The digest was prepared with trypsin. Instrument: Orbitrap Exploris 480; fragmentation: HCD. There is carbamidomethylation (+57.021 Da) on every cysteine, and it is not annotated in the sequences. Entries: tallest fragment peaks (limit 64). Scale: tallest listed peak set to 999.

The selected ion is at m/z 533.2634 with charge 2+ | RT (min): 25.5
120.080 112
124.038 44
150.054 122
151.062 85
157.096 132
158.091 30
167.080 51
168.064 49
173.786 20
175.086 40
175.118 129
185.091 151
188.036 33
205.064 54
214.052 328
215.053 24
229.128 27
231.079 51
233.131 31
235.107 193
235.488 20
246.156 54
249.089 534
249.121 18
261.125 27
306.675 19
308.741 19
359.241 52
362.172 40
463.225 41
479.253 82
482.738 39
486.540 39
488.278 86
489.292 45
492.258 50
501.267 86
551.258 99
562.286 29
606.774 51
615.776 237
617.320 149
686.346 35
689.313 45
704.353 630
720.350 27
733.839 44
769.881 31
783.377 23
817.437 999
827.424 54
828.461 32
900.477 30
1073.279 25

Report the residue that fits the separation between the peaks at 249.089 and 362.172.
The distance between the peaks is 113.083, which fits the residue mass of leucine or isoleucine (L/I), 113.084.

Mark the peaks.
y1: 175.118
y2: 246.156
y3: 359.241
y4: 488.278
y5: 617.320
y6: 704.353
y7: 817.437
y8²⁺: 482.738
b2: 249.089
b3: 362.172
y1-NH3: 158.091
y2-NH3: 229.128
y6-H2O: 686.346
y8-CH4SO: 900.477
b2-CH4SO: 185.091
b2-H2O: 231.079
precursor-CH4SO²⁺: 501.267
internal M[+15.9949]L-CO: 233.131
internal M[+15.9949]L: 261.125

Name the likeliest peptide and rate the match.
TM[+15.9949]LSEELAR
Confidence: 99%

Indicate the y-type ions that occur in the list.
y1, y2, y3, y4, y5, y6, y7 and y8.

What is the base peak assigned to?
m/z 817.437, ion y7, the last 7 residues (LSEELAR), charge 1+.

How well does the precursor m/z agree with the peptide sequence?
The computed m/z is 533.2659; the error is therefore -4.7 ppm.